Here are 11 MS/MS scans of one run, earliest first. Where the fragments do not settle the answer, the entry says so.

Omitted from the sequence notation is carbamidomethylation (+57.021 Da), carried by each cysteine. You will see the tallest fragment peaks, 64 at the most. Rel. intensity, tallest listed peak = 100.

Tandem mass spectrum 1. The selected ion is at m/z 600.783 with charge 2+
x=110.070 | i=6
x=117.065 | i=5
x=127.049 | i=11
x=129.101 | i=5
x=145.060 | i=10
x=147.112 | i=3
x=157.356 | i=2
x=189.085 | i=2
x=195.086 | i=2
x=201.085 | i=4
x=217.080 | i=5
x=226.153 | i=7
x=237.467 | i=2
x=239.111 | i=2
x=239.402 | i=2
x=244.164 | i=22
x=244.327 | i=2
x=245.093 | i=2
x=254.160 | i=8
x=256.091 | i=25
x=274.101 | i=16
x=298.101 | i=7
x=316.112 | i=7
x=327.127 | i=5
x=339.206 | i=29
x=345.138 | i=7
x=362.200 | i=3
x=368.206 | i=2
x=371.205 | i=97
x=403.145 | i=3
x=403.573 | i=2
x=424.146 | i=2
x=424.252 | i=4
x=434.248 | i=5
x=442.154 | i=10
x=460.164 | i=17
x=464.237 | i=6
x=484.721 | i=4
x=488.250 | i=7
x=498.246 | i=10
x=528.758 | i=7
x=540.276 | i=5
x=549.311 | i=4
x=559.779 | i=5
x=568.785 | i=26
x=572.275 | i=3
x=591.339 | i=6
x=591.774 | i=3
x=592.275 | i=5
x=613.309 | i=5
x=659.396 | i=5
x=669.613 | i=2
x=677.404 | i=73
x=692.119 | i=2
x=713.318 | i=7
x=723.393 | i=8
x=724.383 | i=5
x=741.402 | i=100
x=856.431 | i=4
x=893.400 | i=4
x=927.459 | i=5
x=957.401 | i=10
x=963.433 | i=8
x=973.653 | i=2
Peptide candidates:
  GSEADPRPM[Oxidation]PK	confident, 99%
Peak assignments:
117.065: a2
127.049: b2-H2O
129.101: y1-H2O
145.060: b2
147.112: y1
189.085: internal SE-CO
201.085: internal EA
217.080: internal SE
226.153: y2-H2O
244.164: y2
245.093: internal PM[Oxidation]
254.160: internal PR
256.091: b3-H2O
274.101: b3
298.101: internal EAD-H2O
316.112: internal EAD
327.127: b4-H2O
339.206: y6-CH4SO(2+)
345.138: b4
371.205: y6(2+)
403.145: internal SEAD
424.252: y4-CH4SO
442.154: b5-H2O
460.164: b5
464.237: y8(2+)
488.250: y4
498.246: internal PRPM[Oxidation]
528.758: y9(2+)
540.276: y10-CH4SO(2+)
568.785: precursor-CH4SO(2+)
572.275: y10(2+)
591.774: precursor-H2O(2+)
592.275: precursor-NH3(2+)
677.404: y6-CH4SO
713.318: b7
724.383: y6-NH3
741.402: y6
856.431: y7
893.400: b9-CH4SO
927.459: y8
957.401: b9

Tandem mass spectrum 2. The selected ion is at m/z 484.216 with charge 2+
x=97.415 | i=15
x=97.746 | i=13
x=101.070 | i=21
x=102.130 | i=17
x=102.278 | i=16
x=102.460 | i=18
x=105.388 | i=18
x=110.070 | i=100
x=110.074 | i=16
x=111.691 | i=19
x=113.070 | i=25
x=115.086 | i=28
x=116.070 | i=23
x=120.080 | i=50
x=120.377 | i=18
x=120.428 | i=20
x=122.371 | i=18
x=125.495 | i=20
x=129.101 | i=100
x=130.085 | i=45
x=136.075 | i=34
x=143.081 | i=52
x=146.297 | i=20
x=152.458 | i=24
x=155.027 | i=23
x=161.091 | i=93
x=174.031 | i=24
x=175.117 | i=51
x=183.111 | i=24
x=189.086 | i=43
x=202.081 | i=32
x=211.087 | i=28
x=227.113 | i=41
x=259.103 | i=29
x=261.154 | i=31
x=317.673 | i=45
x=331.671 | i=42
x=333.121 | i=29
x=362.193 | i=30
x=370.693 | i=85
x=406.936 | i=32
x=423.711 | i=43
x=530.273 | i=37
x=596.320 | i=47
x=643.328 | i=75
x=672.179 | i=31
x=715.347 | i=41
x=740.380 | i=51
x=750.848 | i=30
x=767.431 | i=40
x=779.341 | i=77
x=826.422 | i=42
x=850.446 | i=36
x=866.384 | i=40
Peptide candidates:
  TSGQM[Oxidation]WNK	fairly confident, 90%
Peak assignments:
101.070: imm Q
129.101: y1-H2O
130.085: y1-NH3
161.091: a2
189.086: b2
261.154: y2
530.273: y4-CH4SO
715.347: y6-CH4SO
779.341: y6
866.384: y7

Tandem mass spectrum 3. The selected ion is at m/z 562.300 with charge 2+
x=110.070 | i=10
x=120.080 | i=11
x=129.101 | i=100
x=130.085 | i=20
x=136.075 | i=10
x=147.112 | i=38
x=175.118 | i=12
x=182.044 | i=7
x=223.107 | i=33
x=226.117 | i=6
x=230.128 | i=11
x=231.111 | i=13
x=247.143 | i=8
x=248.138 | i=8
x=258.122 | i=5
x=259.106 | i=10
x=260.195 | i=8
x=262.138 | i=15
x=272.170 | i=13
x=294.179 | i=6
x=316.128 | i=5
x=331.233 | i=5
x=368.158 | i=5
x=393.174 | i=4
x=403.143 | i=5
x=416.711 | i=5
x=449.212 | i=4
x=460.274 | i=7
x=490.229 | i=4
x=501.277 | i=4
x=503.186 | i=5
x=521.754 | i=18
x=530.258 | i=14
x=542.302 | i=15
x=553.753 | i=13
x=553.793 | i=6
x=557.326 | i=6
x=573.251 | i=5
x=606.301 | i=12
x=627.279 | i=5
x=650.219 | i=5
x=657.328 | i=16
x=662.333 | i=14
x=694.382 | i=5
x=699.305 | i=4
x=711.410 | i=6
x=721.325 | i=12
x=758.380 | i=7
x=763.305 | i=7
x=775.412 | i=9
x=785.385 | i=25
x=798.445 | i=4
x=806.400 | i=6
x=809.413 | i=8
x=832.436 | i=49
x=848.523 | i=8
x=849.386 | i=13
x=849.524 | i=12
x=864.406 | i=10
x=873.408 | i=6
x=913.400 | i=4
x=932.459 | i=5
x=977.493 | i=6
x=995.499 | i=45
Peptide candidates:
  KYGISDEALK	confident, 99%
Peak assignments:
129.101: y1-H2O
130.085: y1-NH3
136.075: imm Y
147.112: y1
260.195: y2
331.233: y3
403.143: internal SDEA
460.274: y4
662.333: y6
775.412: y7
832.436: y8
864.406: b8
977.493: b9
995.499: y9
Probable co-eluting peptide: SYDHM[Oxidation]LVDK, 2+, precursor 562.25. Ions: y2 262.138, b4 503.186, b5 650.219, y6 758.380, b6 763.305, y7 873.408

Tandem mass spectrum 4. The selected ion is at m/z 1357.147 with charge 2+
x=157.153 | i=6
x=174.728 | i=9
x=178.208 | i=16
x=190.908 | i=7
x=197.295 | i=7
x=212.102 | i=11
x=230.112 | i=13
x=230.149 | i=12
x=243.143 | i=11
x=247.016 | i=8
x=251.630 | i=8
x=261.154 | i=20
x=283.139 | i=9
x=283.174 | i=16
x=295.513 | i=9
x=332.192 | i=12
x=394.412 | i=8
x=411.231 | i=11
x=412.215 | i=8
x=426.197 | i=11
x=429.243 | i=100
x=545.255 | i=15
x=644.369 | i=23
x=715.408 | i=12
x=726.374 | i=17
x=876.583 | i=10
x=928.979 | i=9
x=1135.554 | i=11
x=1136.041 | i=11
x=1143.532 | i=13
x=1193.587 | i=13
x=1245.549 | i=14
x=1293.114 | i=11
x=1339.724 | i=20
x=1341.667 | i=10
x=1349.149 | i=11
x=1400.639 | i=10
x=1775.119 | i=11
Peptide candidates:
  AGTVDTKAEQEDKFYEWASKPANK	fairly confident, 90%
Peak assignments:
212.102: b3-H2O
230.112: b3
230.149: internal TK
243.143: y2-H2O
261.154: y2
283.139: internal PAN
332.192: y3
411.231: y4-H2O
412.215: y4-NH3
426.197: b5-H2O
429.243: y4
545.255: b6
644.369: y6
715.408: y7
726.374: b8-H2O
1135.554: y19(2+)
1193.587: y10
1245.549: b12
1293.114: y22(2+)

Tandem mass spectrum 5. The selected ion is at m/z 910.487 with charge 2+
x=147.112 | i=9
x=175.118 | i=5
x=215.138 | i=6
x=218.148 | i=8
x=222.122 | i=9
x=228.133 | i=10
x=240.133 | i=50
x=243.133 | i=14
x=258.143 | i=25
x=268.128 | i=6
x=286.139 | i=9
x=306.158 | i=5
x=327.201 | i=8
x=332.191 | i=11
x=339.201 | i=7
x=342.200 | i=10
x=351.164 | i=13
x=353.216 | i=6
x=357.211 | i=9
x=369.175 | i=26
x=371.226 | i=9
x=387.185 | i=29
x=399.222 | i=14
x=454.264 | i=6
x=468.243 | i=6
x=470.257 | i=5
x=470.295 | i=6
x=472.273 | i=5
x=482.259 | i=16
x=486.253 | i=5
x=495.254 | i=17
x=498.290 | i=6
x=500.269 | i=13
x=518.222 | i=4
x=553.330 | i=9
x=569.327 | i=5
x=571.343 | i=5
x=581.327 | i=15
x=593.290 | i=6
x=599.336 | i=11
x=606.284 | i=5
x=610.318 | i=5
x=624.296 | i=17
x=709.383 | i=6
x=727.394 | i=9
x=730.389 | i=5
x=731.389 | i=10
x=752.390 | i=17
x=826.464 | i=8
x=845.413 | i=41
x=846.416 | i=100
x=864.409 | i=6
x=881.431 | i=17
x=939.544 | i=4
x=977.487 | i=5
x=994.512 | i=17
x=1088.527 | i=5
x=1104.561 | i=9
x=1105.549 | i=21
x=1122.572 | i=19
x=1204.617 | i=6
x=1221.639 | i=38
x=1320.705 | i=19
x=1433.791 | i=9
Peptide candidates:
  EKELVVQIEKEYNAK	confident, 99%
Peak assignments:
147.112: y1
215.138: internal EL-CO
218.148: y2
228.133: internal VQ
240.133: b2-H2O
243.133: internal EL
258.143: b2
327.201: internal VVQ
332.191: y3
342.200: internal ELV
353.216: internal KEL-H2O
369.175: b3-H2O
371.226: internal KEL
387.185: b3
470.257: internal VQIE
470.295: internal KELV
472.273: a4
482.259: b4-H2O
495.254: y4
500.269: b4
571.343: a5
581.327: b5-H2O
599.336: b5
606.284: y5-H2O
624.296: y5
752.390: y6
826.464: b7
864.409: y7-NH3
881.431: y7
939.544: b8
977.487: y8-NH3
994.512: y8
1104.561: y9-H2O
1105.549: y9-NH3
1122.572: y9
1204.617: y10-NH3
1221.639: y10
1320.705: y11
1433.791: y12

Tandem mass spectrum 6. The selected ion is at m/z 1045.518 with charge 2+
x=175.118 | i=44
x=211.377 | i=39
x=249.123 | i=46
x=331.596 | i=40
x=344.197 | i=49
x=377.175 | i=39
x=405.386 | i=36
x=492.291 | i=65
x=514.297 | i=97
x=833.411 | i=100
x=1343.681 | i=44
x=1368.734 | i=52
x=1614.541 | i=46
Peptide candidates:
  IITSHM[Oxidation]EGMIKPEDFGIR	doubtful, 30%
  IITSHMEGM[Oxidation]IKPEDFGIR	doubtful, 25%
  none of these	tentative, 45%
The fragments leave the site open.
Peak assignments for the first candidate:
175.118: y1
492.291: y4
833.411: y7

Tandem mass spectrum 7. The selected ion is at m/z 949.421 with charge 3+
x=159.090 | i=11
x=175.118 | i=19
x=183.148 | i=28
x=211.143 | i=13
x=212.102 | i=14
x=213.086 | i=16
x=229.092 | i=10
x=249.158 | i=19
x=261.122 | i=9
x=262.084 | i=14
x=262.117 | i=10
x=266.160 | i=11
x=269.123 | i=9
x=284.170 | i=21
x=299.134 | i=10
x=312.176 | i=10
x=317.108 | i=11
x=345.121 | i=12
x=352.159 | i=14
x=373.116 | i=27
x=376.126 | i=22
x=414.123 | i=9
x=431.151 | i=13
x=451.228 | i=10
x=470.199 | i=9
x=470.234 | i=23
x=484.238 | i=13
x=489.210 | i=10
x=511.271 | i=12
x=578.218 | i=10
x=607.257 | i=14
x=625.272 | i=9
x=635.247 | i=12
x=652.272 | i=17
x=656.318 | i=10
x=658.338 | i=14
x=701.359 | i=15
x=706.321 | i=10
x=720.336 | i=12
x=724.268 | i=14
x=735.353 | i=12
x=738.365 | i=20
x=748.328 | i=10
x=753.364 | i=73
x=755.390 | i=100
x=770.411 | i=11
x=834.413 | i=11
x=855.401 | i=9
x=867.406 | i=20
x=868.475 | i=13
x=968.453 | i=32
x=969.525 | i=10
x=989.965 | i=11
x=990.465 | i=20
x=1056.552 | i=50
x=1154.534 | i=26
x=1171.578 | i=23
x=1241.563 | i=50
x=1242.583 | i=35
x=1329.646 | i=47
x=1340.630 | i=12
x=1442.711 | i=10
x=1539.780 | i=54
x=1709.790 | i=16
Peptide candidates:
  LYNNM[Oxidation]IPDCPGGGTVSWTNPWGEHK	fairly confident, 90%
Peak assignments:
159.090: imm W
212.102: internal PGG
249.158: a2
266.160: y2-H2O
269.123: internal PGGG
284.170: y2
373.116: internal PDC
376.126: internal NNM[Oxidation]
470.199: internal PWGE
470.234: y4
489.210: internal NNM[Oxidation]I
607.257: internal PWGEH
635.247: b5-NH3
652.272: b5
656.318: y5
701.359: b6-CH4SO
735.353: y6-H2O
748.328: b6-NH3
753.364: y6
855.401: y16(2+)
867.406: y7
968.453: y8
1154.534: y9
1241.563: y10
1340.630: y11
1709.790: y16

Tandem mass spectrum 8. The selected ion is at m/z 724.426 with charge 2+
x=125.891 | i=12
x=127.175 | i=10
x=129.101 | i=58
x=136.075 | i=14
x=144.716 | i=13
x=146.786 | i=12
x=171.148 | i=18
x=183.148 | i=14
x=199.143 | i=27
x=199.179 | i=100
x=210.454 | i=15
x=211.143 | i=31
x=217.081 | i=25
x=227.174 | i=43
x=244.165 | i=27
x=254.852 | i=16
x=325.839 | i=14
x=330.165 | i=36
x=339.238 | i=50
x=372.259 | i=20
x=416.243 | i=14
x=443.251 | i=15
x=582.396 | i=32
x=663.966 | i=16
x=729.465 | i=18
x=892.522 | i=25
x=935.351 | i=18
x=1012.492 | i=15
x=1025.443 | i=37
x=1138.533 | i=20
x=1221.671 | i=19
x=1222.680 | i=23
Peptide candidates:
  LITDIYFPIKPK	confident, 99%
Peak assignments:
129.101: y1-H2O
136.075: imm Y
199.179: a2
227.174: b2
244.165: y2
330.165: internal ITD
339.238: internal PIK
372.259: y3
443.251: b4
582.396: y5
729.465: y6
892.522: y7
1221.671: y10
1222.680: y10 iso1

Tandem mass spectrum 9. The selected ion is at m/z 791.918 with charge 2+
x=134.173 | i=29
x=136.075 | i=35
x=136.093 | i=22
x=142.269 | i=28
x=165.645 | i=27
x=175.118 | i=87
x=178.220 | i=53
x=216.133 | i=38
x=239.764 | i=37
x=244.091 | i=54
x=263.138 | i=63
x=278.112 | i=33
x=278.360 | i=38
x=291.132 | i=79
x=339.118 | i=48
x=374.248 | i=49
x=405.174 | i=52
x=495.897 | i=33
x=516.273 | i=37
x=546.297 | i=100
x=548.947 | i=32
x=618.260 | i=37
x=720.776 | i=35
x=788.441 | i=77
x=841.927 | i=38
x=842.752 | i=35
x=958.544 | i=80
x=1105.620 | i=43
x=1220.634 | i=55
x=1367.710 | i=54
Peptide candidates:
  SKFDFGIVGLGVMGR	fairly confident, 90%
Peak assignments:
175.118: y1
216.133: b2
788.441: y8
958.544: y10
1105.620: y11
1220.634: y12
1367.710: y13

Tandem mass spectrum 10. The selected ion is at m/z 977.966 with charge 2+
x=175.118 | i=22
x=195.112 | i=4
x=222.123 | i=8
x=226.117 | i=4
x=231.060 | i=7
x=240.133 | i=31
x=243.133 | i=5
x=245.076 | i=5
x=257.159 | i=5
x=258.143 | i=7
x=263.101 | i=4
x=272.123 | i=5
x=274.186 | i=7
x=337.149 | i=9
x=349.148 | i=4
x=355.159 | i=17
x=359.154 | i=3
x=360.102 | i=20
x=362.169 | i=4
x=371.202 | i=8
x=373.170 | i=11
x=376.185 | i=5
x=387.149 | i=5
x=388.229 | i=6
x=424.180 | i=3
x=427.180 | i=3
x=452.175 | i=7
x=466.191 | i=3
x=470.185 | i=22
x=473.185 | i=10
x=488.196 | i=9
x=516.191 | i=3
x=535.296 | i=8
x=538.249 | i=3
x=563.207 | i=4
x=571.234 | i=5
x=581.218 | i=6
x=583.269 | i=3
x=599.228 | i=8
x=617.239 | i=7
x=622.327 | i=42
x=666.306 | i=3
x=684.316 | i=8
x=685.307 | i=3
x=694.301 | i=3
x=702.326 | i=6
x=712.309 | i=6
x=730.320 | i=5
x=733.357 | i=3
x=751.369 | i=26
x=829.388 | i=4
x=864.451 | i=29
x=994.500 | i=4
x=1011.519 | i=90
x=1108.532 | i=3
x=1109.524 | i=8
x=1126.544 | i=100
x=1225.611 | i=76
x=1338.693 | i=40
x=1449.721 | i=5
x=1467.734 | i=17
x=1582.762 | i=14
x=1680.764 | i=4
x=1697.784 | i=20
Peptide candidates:
  EKDDELVDFLESFNVR	confident, 99%
Peak assignments:
175.118: y1
231.060: internal DD
240.133: b2-H2O
243.133: internal EL
245.076: internal DE
257.159: y2-NH3
258.143: b2
263.101: internal DF
274.186: y2
349.148: internal SFN
355.159: b3-H2O
359.154: internal KDD
360.102: internal DDE
362.169: internal VDF
371.202: y3-NH3
373.170: b3
376.185: internal DFL
388.229: y3
470.185: b4-H2O
473.185: internal DDEL
488.196: b4
535.296: y4
599.228: b5-H2O
617.239: b5
622.327: y5
702.326: a6
712.309: b6-H2O
730.320: b6
733.357: y6-H2O
751.369: y6
829.388: b7
864.451: y7
994.500: y8-NH3
1011.519: y8
1108.532: y9-H2O
1109.524: y9-NH3
1126.544: y9
1225.611: y10
1338.693: y11
1449.721: y12-H2O
1467.734: y12
1582.762: y13
1680.764: y14-NH3
1697.784: y14

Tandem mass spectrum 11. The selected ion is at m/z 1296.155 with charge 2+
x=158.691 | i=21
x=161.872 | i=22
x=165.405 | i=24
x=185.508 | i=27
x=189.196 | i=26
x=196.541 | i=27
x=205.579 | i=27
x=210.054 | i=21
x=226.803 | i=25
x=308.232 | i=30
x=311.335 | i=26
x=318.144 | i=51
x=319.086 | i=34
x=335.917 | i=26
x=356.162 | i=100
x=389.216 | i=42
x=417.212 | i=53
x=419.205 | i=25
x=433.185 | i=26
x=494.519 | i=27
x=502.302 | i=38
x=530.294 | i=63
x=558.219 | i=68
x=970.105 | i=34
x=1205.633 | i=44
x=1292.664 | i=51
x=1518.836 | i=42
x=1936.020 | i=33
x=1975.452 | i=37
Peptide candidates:
  [Gln->pyro-Glu]-QLMSDVPYGVLLSGGLDSSITSAVAK	tentative, 60%
  none of these	tentative, 40%
Peak assignments:
318.144: internal PYG
356.162: b3
417.212: internal VPYG
530.294: internal PYGVL
558.219: b5
1205.633: y13
1292.664: y14
1518.836: y16

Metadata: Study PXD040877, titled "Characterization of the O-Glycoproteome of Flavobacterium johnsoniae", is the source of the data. Sample species: Flavobacterium johnsoniae UW101. Sample conditions: strain: UW101; material: soluble fraction; extract: SDS-PAGE gel bands, trypsin digest. Cleaved with trypsin. MS used: Orbitrap Fusion Lumos.